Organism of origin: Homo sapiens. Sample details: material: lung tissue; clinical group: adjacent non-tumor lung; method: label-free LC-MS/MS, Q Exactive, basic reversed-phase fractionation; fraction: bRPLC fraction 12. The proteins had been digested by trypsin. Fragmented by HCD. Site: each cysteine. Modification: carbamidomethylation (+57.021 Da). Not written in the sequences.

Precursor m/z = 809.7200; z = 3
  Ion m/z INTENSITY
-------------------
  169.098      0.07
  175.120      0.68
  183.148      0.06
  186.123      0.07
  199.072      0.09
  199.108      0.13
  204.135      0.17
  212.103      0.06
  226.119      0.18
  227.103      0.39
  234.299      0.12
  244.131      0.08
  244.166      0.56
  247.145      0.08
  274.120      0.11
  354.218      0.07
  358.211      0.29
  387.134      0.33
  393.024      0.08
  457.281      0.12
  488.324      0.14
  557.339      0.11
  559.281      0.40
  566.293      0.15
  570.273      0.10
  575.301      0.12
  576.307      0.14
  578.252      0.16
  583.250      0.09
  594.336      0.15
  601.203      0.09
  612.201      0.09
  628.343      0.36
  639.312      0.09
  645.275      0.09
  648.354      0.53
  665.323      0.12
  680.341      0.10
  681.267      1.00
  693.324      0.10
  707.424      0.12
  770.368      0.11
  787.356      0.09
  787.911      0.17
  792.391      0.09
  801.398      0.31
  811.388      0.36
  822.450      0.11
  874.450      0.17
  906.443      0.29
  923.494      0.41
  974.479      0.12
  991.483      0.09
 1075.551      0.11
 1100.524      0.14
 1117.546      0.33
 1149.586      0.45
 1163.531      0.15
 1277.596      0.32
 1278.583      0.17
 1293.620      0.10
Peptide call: KFVLCPECENPETDLHVNPK via the M+1 peak
ID confidence: 85%
Alternatives: KFVLCPECEN[Deamidated]PETDLHVNPK - 5%
Modifications: only the fixed ones; Elemental formula: C105H164N28O34S2; Bond coverage: 12 of 19; Stretches of unproven order: K1-L4, P6-E7, C8-E9, P11-E12, P19-K20
Peaks accounted for (first sequence):
  244.166 y2 +PK
  358.211 y3 +N
  457.281 y4 +V
  594.336 y5 +H
  707.424 y6 +L
  354.218 y6²⁺
  822.450 y7 +D
  923.494 y8 +T
  1149.586 y10 +PE
  575.301 y10²⁺
  488.324 b4
  648.354 b5 +C
  874.450 b7 +PE
  1163.531 b9 +CE
  566.293 y10-H2O²⁺
  387.134 internal CPE
  693.324 internal PETDLH